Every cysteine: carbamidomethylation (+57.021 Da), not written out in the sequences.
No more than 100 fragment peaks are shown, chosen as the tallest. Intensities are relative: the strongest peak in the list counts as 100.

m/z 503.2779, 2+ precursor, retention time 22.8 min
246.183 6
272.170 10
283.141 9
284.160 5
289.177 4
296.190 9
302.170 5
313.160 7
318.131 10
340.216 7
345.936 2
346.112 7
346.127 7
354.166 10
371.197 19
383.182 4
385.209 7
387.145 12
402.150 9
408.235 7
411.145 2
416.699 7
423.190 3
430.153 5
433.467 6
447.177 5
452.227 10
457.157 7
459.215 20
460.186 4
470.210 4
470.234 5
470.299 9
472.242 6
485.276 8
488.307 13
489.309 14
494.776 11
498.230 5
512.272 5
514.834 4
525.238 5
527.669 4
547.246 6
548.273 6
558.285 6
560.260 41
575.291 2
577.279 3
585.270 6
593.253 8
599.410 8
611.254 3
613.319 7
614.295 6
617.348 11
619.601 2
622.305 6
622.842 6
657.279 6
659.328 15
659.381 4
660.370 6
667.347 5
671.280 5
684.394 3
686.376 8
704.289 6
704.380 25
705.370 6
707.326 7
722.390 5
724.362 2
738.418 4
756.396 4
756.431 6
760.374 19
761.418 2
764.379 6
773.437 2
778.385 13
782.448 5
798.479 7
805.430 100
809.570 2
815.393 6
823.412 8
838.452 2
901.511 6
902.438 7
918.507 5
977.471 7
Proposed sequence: SLTSEELVK
Match confidence: 0.99
Modified residues: none
Molecular formula: C43H76N10O17
Theoretical neutral mass: 1004.5390 Da
Error: +2.2 ppm
Intensity explained: 31%
Cleavages seen: 6 of 8
Protein: Putative binding protein BruAb2_1122 (BruAb2_1122, Q576E1)
Position in protein: 269-277
Neutral mass: 1004.541 Da
Order taken from the database: E6-L7, V8-K9
Ions assigned:
m/z 805.430: y7
m/z 704.380: y6
m/z 371.197: b4-18
m/z 760.374: b7
m/z 488.307: y4
m/z 617.348: y5
m/z 318.131: int(TSE)
m/z 470.299: y4-18
m/z 686.376: y6-18
m/z 246.183: y2
m/z 284.160: b3-18
m/z 918.507: y8
m/z 302.170: b3

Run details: The sample was prepared from Brucella abortus. Experimental condition: material: cell lysate; extract: Strep-tag affinity pull-down of MpcA (MagStrep XT beads). The proteins underwent trypsin digestion. These spectra were measured on timsTOF Pro.